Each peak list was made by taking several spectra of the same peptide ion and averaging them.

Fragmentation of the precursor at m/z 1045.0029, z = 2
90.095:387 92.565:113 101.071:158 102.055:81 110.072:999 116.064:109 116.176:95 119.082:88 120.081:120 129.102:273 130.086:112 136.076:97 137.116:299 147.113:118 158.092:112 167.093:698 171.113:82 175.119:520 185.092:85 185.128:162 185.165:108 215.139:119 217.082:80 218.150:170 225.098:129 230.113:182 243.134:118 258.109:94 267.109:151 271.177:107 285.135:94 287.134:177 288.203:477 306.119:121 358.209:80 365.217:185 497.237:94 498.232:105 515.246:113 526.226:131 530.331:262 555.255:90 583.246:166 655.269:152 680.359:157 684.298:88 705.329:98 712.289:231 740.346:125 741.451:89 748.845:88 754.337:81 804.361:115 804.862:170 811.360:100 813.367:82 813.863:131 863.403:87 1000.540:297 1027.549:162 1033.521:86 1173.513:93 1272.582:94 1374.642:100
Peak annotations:
* 147.11 = y1 +K
* 218.15 = y2 +A
* 365.22 = y3 +F
* 680.36 = y6 +SEV
* 583.25 = b5
* 712.29 = b6 +E
* 811.36 = b7 +V
* 1173.51 = b10 +SFQ
* 1272.58 = b11 +V
* 705.33 = b12 2+ +H
* 748.85 = b13 2+ +S
* 813.37 = b14 2+ +E
* 129.10 = y1-H2O
* 130.09 = y1-NH3
* 185.09 = b2-H2O
* 804.36 = b14-H2O 2+
* 804.86 = b14-NH3 2+
* 555.26 = a5
* 684.30 = a6
* 101.07 = imm. Q
* 102.06 = imm. E
* 110.07 = imm. H
* 120.08 = imm. F
* 813.86 = b14 2+ isotope
Best match: TTGEH(cam)EVSFQVHSEVFAK
Match probability: 0.65
Could also be: TTGEHE(cam)VSFQVHSEVFAK - 0.20; TTGE(cam)HEVSFQVHSEVFAK - 0.15
These differ only in where the modification sits.

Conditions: The sample derives from Escherichia coli. Dissociation method: HCD.